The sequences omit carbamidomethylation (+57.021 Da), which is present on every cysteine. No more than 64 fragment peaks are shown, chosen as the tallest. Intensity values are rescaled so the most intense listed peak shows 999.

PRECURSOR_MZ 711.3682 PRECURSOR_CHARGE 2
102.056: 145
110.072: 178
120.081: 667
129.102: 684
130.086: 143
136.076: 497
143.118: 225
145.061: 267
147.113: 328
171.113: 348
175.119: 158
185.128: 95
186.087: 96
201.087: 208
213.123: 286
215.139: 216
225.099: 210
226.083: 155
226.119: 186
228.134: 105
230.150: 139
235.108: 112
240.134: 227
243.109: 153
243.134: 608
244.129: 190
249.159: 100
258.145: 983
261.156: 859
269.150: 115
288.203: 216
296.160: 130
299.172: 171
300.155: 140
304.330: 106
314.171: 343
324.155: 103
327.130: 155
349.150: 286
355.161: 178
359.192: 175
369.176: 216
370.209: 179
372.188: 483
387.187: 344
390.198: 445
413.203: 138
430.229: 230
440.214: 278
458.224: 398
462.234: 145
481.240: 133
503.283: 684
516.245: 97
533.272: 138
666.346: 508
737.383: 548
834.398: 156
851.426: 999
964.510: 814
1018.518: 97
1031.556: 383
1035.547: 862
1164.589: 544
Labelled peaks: {"147.113": "y1", "261.156": "y2", "390.198": "y3", "503.283": "y4", "666.346": "y5", "737.383": "y6", "851.426": "y7", "964.510": "y8", "1035.547": "y9", "1164.589": "y10", "145.061": "b2", "258.145": "b3", "387.187": "b4", "458.224": "b5", "129.102": "y1-18", "130.086": "y1-17", "244.129": "y2-17", "372.188": "y3-18", "834.398": "y7-17", "1018.518": "y9-17", "240.134": "b3-18", "369.176": "b4-18", "440.214": "b5-18", "230.150": "a3", "359.192": "a4", "430.229": "a5", "143.118": "int GL-28", "171.113": "int GL", "185.128": "int AL", "186.087": "int NA", "201.087": "int EA", "215.139": "int LE-28", "228.134": "int LN", "235.108": "int AY", "243.134": "int LE", "296.160": "int LEA-18", "299.172": "int ALN", "300.155": "int GLE", "314.171": "int LEA", "349.150": "int NAY", "370.209": "int ALNA", "462.234": "int LNAY", "102.056": "imm(E)", "136.076": "imm(Y)"}
Best hit: SGLEALNAYLENK [secure, 99%]
Elemental formula: C62H100N16O22 | Calculated mass: 1420.7198 Da | Error: +1.4 ppm | Share of listed intensity explained: 80% | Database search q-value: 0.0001 | Measured neutral mass: 1420.722 Da | Stretches of unproven order: S1-G2

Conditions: The enzyme used for digestion was trypsin. Instrument = Q Exactive.